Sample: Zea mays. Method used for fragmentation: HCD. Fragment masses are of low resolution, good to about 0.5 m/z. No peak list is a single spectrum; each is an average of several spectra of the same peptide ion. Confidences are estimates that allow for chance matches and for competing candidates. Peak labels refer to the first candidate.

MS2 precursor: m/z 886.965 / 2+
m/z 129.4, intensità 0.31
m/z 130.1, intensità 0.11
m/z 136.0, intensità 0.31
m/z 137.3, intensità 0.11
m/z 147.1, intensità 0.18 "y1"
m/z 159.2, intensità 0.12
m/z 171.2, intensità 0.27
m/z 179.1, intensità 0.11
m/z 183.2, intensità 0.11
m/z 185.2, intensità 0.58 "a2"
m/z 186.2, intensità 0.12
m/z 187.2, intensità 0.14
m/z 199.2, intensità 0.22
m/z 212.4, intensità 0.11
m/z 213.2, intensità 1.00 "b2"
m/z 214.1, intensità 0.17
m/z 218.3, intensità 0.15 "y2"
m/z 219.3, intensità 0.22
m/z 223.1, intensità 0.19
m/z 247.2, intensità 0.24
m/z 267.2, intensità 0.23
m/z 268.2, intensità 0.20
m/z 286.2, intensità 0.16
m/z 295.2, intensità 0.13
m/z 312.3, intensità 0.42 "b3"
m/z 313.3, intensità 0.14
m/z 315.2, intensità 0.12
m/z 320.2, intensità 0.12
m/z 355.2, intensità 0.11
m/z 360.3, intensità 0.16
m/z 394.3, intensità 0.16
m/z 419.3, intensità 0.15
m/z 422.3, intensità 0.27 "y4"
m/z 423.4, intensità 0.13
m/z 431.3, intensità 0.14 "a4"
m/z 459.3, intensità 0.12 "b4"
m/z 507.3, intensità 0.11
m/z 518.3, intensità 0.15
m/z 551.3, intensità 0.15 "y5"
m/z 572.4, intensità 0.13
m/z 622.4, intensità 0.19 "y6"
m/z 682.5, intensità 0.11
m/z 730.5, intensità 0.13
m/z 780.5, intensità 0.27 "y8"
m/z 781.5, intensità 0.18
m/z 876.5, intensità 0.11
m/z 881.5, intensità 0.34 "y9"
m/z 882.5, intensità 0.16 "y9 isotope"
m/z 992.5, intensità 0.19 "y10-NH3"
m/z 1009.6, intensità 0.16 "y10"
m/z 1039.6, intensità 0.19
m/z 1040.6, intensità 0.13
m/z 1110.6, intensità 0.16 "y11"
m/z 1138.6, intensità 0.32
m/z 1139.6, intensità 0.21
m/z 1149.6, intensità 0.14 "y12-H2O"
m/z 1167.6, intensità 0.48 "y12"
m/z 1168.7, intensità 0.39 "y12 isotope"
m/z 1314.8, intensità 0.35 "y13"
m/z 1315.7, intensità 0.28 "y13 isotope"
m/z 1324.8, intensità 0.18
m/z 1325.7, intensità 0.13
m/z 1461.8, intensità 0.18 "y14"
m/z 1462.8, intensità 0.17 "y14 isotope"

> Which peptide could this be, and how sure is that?
VIVFFGTQTGTAEGFAK (firm)

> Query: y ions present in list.
y1, y2, y4, y5, y6, y8, y9, y10, y11, y12, y13 and y14.

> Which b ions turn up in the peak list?
b2, b3 and b4.